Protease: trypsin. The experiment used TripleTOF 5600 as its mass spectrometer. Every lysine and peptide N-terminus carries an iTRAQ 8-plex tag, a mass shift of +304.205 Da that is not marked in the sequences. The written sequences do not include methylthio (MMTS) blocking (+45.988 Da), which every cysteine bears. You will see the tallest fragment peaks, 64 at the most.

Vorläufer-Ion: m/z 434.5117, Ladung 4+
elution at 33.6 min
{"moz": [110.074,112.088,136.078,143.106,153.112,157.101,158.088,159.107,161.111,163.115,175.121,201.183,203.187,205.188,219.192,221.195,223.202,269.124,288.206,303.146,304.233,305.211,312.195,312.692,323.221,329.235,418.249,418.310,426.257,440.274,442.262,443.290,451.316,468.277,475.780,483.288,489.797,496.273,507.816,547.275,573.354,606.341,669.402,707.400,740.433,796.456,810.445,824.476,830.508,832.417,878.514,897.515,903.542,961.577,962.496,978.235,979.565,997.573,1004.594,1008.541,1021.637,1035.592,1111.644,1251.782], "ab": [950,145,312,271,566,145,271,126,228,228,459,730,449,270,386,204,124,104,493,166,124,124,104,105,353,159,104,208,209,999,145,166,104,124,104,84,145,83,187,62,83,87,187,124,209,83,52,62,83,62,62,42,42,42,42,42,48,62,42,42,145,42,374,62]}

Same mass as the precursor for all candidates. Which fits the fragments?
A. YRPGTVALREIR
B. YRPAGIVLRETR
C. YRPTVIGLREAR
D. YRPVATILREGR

Option: A; peptide: YRPGTVALREIR. The counts of b and y ions that match are 10 for A, 5 for B, 5 for C and 5 for D.

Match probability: 99%
Fragment assignments: imm R-NH3 112.09; imm Y 136.08; y1+ 175.12; y2+ 288.21; b2++ 312.69; b9+++ 440.27; b1+ 468.28; b10+++ 483.29; b6++ 489.80; y9++ 507.82; y4+ 573.35; y5-NH3+ 669.40; y6-NH3+ 740.43; y9-NH3+ 997.57; y10+ 1111.64